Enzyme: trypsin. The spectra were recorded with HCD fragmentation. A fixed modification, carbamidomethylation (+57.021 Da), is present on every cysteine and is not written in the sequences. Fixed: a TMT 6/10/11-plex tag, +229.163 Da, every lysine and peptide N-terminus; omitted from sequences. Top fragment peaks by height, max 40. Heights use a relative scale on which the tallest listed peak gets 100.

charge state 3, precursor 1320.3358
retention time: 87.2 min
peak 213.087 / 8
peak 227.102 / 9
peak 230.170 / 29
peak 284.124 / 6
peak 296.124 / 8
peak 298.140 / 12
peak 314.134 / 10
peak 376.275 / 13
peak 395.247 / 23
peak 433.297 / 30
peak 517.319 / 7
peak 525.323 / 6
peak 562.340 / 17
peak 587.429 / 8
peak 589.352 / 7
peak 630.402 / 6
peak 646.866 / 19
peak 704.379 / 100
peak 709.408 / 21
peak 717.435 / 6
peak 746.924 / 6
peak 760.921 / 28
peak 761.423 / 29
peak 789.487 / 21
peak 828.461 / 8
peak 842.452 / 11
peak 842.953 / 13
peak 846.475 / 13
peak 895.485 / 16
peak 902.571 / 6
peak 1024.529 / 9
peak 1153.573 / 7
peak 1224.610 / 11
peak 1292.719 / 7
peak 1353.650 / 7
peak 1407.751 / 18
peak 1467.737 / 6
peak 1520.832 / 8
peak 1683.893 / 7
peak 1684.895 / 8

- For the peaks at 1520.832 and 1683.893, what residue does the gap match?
  Gap: 163.061 | Match: tyrosine (Y) | Residue mass: 163.063

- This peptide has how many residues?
  29 residues in total.

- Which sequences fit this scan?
  KSDLFQDDLYPDTAGPEAALEAEEWFEGK (0.99)

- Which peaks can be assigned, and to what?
  y1 376.28
y2 433.30
y3 562.34
y4 709.41
y5 895.49
y6 1024.53
y7 1153.57
y8 1224.61
y9 1353.65
b1 587.43
b3 789.49
b3^2 395.25
b4 902.57
b5^2 525.32
b6^2 589.35
b7 1292.72
b7^2 646.87
b8 1407.75
b8^2 704.38
b9 1520.83
b9^2 760.92
b10 1683.89
b10^2 842.45
internal PD 213.09
internal PE 227.10
internal GPE 284.12
internal PDT-H2O 296.12
internal PEA 298.14
internal PDT 314.13
intact tag 230.17
b9^2 iso1 761.42
b10^2 iso1 842.95
b10 iso1 1684.90

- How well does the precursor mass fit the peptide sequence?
  With a calculated m/z of 1320.3329, the error comes to +2.2 ppm.

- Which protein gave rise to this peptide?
  Coronin-1C (CORO1C, Q9ULV4, Homo sapiens), residues 353 to 381; it is shared, with other genes numbering 1.